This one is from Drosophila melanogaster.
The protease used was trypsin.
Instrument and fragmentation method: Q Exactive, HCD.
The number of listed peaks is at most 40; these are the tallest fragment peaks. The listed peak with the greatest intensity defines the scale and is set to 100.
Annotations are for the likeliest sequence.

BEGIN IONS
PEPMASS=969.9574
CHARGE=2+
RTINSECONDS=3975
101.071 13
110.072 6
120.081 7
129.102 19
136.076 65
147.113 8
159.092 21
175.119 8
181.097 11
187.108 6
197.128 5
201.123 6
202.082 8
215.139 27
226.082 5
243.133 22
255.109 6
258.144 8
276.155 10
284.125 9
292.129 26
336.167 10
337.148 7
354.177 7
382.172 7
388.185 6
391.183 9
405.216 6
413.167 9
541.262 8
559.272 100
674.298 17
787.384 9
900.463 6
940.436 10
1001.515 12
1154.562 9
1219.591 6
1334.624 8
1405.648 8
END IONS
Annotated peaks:
* 147.113 = y1
* 276.155 = y2
* 391.183 = y3
* 559.272 = y5
* 674.298 = y6
* 787.384 = y7
* 900.463 = y8
* 1001.515 = y9
* 1219.591 = y11
* 1334.624 = y12
* 1405.648 = y13
* 243.133 = b2
* 129.102 = y1-18
* 258.144 = y2-18
* 541.262 = y5-18
* 388.185 = b3-18
* 215.139 = a2
* 284.125 = internal DPA
* 292.129 = internal YQ
* 405.216 = internal LYQ
* 413.167 = internal PADE
* 101.071 = imm. Q
* 136.076 = imm. Y
Best candidate: ELYQADSMTLLDPADEK
Certainty: 0.99
Chemical formula: C83H131N19O32S | Calculated monoisotopic mass: 1937.8928 Da | Mass error: +3.8 ppm | Matched intensity: 75% | Source protein: RNA polymerase II-associated factor 1 homolog (atms, Q9VN55) | Species: Drosophila melanogaster | Observed mass: 1937.900 Da